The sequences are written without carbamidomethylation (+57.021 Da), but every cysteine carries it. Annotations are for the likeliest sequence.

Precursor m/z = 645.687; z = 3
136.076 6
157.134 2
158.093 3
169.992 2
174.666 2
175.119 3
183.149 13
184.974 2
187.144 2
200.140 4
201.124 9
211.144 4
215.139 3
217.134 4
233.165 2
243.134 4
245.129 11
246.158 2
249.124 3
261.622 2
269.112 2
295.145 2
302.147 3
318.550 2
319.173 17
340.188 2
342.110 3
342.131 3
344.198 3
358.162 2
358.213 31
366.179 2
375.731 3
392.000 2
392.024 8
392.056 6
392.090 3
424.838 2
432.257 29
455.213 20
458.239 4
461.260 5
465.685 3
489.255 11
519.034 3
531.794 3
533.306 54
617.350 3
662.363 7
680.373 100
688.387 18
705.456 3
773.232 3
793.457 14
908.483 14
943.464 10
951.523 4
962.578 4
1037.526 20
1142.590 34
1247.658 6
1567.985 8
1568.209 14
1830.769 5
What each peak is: 175.119 -> y1; 319.173 -> y3; 432.257 -> y4; 533.306 -> y5; 680.373 -> y6; 793.457 -> y7; 908.483 -> y8; 1037.526 -> y9; 1247.658 -> y11; 200.140 -> b2; 688.387 -> b6; 1142.590 -> b10; 158.093 -> y1-NH3; 302.147 -> y3-NH3; 662.363 -> y6-H2O; 183.149 -> int PI-CO; 187.144 -> int TI-CO; 201.124 -> int IS; 211.144 -> int PI; 215.139 -> int TI; 217.134 -> int PF-CO; 243.134 -> int IE; 245.129 -> int PF; 249.124 -> int FT; 340.188 -> int PIE; 358.162 -> int IED; 358.213 -> int PFL; 455.213 -> int PIED; 489.255 -> int PFLM
ID: AKPFLMPIEDIFTISGR (0.99)
Modifications: none
Formula: C90H143N21O24S
Monoisotopic mass: 1934.0336 Da
Bond coverage: 10 of 16
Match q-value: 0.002
Termini: one end was not made by the enzyme

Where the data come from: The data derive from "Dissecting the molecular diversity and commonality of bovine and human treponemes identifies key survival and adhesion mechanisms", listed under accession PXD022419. Protein digestion was performed with trypsin. MS/MS acquired on Q Exactive.